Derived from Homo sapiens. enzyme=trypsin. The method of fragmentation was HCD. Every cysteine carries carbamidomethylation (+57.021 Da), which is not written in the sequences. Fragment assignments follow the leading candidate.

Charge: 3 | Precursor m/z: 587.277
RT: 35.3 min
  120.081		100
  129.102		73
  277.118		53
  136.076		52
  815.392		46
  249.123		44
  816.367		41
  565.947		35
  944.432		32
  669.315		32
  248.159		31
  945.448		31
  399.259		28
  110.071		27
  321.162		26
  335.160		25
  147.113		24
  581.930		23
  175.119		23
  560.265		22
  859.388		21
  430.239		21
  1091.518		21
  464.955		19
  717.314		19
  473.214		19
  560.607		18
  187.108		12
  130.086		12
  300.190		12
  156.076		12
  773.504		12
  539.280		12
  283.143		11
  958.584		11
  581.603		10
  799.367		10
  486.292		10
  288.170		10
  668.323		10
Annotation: {"immonium F": 120.081, "y1-H2O": 129.102, "internal FE": 277.118, "immonium Y": 136.076, "y6": 815.392, "internal FE-CO": 249.123, "y7": 944.432, "b5": 669.315, "y2": 248.159, "immonium H": 110.071, "b5++": 335.160, "y1": 147.113, "b7++": 473.214, "y1-NH3": 130.086, "y4": 539.280, "p-NH3+++": 581.603, "y5": 668.323}
Best hit: KM(+15.99)QQHFEFEYQTK
Probability correct: 99%
Alternative assignments: n/a
Formula: C79H114N20O24S | Backbone bonds with an ion: 7 of 12 | Residues the ladder does not order: K1-H5, Y10-Q11